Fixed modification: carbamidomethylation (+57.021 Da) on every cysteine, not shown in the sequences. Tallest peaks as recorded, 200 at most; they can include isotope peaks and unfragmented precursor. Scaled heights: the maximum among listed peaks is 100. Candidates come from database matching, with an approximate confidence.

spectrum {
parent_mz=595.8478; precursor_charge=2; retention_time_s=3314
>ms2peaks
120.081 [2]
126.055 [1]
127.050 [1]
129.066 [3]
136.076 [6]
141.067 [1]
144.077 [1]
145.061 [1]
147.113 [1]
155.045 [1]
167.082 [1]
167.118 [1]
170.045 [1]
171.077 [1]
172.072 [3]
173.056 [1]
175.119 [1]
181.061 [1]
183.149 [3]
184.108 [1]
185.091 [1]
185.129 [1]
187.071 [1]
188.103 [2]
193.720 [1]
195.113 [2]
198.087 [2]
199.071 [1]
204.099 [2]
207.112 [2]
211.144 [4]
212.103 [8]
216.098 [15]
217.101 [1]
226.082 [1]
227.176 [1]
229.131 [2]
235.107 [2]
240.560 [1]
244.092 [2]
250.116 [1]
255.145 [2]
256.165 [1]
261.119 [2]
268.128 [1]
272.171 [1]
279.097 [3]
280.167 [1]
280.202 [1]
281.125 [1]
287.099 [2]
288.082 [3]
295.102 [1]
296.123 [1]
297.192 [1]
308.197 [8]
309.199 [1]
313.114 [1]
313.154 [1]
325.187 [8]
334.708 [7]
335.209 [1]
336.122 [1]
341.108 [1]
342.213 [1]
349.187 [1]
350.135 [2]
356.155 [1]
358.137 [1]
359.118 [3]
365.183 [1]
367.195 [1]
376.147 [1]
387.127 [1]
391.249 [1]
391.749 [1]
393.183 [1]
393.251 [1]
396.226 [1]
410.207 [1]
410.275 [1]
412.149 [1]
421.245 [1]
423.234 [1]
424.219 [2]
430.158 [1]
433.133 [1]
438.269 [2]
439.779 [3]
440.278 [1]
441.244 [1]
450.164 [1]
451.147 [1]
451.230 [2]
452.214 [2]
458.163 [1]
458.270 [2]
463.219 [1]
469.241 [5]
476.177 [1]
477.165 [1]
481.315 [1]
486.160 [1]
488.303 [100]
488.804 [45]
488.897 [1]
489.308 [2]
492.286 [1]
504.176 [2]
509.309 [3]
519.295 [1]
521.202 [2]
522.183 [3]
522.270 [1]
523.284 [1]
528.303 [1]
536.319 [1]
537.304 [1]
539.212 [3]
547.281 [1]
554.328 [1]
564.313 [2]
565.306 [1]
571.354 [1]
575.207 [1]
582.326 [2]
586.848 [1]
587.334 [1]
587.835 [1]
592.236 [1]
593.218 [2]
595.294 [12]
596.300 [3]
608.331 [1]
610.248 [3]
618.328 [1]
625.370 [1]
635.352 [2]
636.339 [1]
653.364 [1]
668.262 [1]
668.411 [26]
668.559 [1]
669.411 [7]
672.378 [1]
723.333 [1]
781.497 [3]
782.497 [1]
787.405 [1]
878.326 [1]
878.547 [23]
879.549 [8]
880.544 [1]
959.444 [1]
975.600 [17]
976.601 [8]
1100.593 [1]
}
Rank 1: TNPPLPISVPR
Probability: 0.99
Also possible: none
Modified residues: none | Chemical formula: C54H91N15O15 | Bond coverage: 8 of 10 | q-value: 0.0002 | Protein: DNA, SC001 (AO090001000219, Q2UNV3) | Position in protein: 42-52 | Species: Aspergillus oryzae | Neutral mass: 1189.681 Da | Order not fixed by the main ion series: T1-N2, S8-V9
Ion assignments:
int(PP-CO)	167.118
y1	175.119
int(PL-CO)	183.149
int(NP-CO)	184.108
a2	188.103
int(PP)	195.113
b2-H2O	198.087
b2-NH3	199.071
int(PL)	211.144
int(NP)	212.103
b2	216.098
b2 13C	217.101
y2-NH3	255.145
y2	272.171
b3-NH3	296.123
int(PPL)	308.197
int(PPL) 13C	309.199
b3	313.154
y6²⁺	334.708
y6²⁺ 13C	335.209
y7²⁺	391.249
y7²⁺ 13C	391.749
b4-NH3	393.183
b4	410.207
y8²⁺	439.779
y8²⁺ 13C	440.278
y4-NH3	441.244
y4	458.270
y9²⁺	488.303
y9²⁺ 13C	488.804
y9²⁺ 13C2	489.308
b5	523.284
y10-H2O²⁺	536.319
y5-NH3	554.328
y5	571.354
prec-H2O²⁺	586.848
prec-NH3²⁺	587.334
prec-NH3²⁺ 13C	587.835
y6	668.411
y6 13C	669.411
y7	781.497
y7 13C	782.497
y8	878.547
y8 13C	879.549
y9	975.600
y9 13C	976.601

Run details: The study covers Lathyrus oleraceus and Aspergillus oryzae RIB40. The study asks how spore inoculum size affects solid-state fermentation of whole yellow pea by Aspergillus oryzae, grown for 7 days. Aqueous extracts of colonized peas from different inoculum sizes were compared by secretome proteomics, alongside enzyme assays, colonization, biomass loss and sporulation. Sample conditions: material: aqueous extract of colonized pea; time: 7 days; medium: whole yellow pea (solid-state fermentation). Digestion enzyme: trypsin. Mass spectrometer: Orbitrap Exploris 480.